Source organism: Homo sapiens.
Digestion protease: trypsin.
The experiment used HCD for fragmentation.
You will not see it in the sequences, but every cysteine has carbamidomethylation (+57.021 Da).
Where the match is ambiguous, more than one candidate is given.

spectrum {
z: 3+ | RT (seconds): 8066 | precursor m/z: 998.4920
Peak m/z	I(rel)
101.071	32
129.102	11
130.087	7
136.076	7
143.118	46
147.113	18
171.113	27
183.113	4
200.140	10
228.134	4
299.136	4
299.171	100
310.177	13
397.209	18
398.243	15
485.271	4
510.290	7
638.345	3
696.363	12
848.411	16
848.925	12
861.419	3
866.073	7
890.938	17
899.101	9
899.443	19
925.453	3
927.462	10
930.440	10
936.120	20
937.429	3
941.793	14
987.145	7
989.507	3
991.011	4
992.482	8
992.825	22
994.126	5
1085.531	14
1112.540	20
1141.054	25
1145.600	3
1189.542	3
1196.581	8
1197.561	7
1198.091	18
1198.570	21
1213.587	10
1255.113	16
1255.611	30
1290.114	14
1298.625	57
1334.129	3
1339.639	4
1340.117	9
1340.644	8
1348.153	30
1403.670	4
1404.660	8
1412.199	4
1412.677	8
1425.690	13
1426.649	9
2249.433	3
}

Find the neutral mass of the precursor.
Taking the proton mass 1.00728 off the m/z and then multiplying by 3 gives 2992.454 Da.

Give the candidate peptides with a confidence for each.
GIQVSNNGPCLGSRKPDQPYEWLSYK
Estimated confidence: near certain

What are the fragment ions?
ion	m/z
b3+	299.171
y22++	1298.625
a2+	143.118
imm Q	101.071
y21++ M+1	1255.611
y23++	1348.153
b2+	171.113
y19++	1141.054
parent-NH3+++	992.825
y18++	1112.540
y23+++ M+1	899.443
y3+	397.209
y20++	1198.091
y1+	147.113
b17++	890.938
y21++	1255.113
b4+	398.243
y24+++	941.793
b23-H2O++	1290.114
y8+	1085.531
y2+	310.177
y11+	1425.690
y5+	696.363
y1-H2O+	129.102
y15++	927.462
y9+	1213.587
internal QV-CO	200.140
y23+++	899.101
parent-H2O+++	992.482
y9-NH3+	1196.581
y4+	510.290
y1-NH3+	130.087
imm Y	136.076
b12+	1197.561
y23-NH3++	1339.639
internal QV	228.134
y24-NH3++	1403.670
y24++	1412.199
b5+	485.271
y20-NH3++	1189.542
b24-NH3++	1334.129